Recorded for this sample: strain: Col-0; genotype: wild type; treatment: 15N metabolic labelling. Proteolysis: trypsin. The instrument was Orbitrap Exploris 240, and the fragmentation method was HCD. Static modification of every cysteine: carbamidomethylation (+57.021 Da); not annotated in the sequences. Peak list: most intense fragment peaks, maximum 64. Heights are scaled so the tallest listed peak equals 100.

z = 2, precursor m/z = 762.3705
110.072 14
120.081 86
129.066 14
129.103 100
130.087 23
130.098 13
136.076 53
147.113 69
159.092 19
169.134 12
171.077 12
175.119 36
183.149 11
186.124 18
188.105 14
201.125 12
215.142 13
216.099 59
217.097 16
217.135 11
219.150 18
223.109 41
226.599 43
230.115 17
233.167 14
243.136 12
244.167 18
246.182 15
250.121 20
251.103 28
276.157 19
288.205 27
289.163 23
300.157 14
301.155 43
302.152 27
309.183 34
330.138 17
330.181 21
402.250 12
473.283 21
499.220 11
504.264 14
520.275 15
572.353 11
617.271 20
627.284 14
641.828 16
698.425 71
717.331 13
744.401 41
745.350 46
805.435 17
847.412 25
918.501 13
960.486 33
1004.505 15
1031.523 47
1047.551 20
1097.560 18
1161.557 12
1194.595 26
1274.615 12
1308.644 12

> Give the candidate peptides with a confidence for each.
TNNYALDEVEEVK (firm)

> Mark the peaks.
y1+ 147.113, y2+ 246.182, y4+ 504.264, y7+ 847.412, y8+ 960.486, y9+ 1031.523, y10+ 1194.595, y11+ 1308.644, b2+ 216.099, b3+ 330.138, y1-H2O+ 129.103, y1-NH3+ 130.087, a2+ 188.105, a3+ 302.152, internal ALD 300.157, imm. Y 136.076